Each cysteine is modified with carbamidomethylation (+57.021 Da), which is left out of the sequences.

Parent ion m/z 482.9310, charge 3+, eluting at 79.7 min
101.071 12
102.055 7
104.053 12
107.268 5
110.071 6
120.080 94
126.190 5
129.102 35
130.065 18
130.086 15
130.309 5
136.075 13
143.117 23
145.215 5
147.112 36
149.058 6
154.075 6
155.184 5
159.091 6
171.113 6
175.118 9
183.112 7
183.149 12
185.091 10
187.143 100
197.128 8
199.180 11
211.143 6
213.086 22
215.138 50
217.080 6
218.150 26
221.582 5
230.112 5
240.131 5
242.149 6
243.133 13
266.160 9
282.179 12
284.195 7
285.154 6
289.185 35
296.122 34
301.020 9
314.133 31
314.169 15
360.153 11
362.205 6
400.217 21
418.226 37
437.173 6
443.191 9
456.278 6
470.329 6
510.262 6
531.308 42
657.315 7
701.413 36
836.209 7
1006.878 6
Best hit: TLFPDTAGLIEAAK
Match probability: 99%
Modifications: none
Elemental formula: C66H107N15O21
Intensity explained: 77%
Source protein: Thiazole synthase (thiG, A0A0K2GH65)
Protein positions: 109-122
Residues the ladder does not order: T1-L2, P4-A7, G8-L9
Peaks accounted for: y1 = 147.11 | y2 = 218.15 | y3 = 289.19 | y4 = 418.23 | y5 = 531.31 | y5++ = 266.16 | y7 = 701.41 | b2 = 215.14 | b3 = 362.21 | y1-H2O = 129.10 | y1-NH3 = 130.09 | y4-H2O = 400.22 | b2-H2O = 197.13 | b6-H2O = 657.32 | a2 = 187.14 | internal-GL-CO = 143.12 | internal-GL = 171.11 | internal-PD-CO = 185.09 | internal-PD = 213.09 | internal-DT = 217.08 | internal-TAG = 230.11 | internal-AGL = 242.15 | internal-IE = 243.13 | internal-GLI = 284.20 | internal-PDT-H2O = 296.12 | internal-PDT = 314.13 | internal-IEA = 314.17 | internal-FPD = 360.15 | Imm-E = 102.06 | Imm-F = 120.08

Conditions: Organism: Nitrospira moscoviensis. Sample details: run type: fraction series; strain: M-1; genome: NZ_CP011801.1; material: cells; medium: NOB mineral salts medium with nitrite; setting: membrane bioreactor, steady state; extract: soluble protein fraction, high pH reversed-phase fractionated; fraction: high pH fraction 6. Enzyme: trypsin. The instrument in this experiment was Q Exactive.